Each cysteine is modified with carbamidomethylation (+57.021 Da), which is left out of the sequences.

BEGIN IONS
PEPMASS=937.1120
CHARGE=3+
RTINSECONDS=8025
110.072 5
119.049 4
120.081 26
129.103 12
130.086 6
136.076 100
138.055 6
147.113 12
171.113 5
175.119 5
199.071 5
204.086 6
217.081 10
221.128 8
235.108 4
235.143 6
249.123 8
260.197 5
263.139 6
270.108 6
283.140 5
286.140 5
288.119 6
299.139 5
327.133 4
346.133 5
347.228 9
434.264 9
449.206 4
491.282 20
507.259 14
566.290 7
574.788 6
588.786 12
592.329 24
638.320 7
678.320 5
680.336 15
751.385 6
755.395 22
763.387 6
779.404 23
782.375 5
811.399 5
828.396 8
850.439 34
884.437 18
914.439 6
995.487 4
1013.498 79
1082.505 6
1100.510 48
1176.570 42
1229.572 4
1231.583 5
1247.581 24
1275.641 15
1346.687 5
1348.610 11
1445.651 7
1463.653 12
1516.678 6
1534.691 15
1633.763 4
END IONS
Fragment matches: 147.113 = y1, 260.197 = y2, 347.228 = y3, 434.264 = y4, 491.282 = y5, 592.329 = y6, 755.395 = y7, 884.437 = y8, 1100.510 = y10, 1247.581 = y11, 1348.610 = y12, 1463.653 = y13, 1534.691 = y14, 1633.763 = y15, 566.290 = b5, 680.336 = b6, 779.404 = b7, 850.439 = b8, 1013.498 = b9, 507.259 = b9++, 1176.570 = b10, 588.786 = b10++, 1275.641 = b11, 638.320 = b11++, 1346.687 = b12, 129.103 = y1-H2O, 130.086 = y1-NH3, 1082.505 = y10-H2O, 1229.572 = y11-H2O, 1445.651 = y13-H2O, 1516.678 = y14-H2O, 995.487 = b9-H2O, 171.113 = internal-VA, 199.071 = internal-TD-H2O, 217.081 = internal-TD, 221.128 = internal-TF-CO, 235.108 = internal-AY, 235.143 = internal-YV-CO, 249.123 = internal-TF, 263.139 = internal-YV, 270.108 = internal-ADT-H2O, 286.140 = internal-VAD, 288.119 = internal-ADT, 299.139 = internal-YY-CO, 327.133 = internal-YY, 449.206 = internal-YVAD, 110.072 = imm H, 120.081 = imm F, 136.076 = imm Y
Candidate: VTDHLNVAYYVADTFSEEYTGSSLK
Confidence: 0.99
Chemical formula: C126H185N29O44
Monoisotopic mass: 2808.3130 Da
Precursor error: +0.4 ppm
Explained intensity: 90%
Bonds covered: 19 of 24
Protein: DnaJ homolog subfamily B member 12 (Dnajb12, Q9QYI4)
Location: 288-312
Taxon: Mus musculus
Residues the ladder does not order: V1-L5, S16-E17

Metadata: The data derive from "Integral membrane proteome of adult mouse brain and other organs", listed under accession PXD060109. The analysed material came from Mus musculus. Experimental condition: genotype: wild type; material: kidney; extract: integral membrane fraction (carbonate-extracted); time: adult. Digestion: trypsin.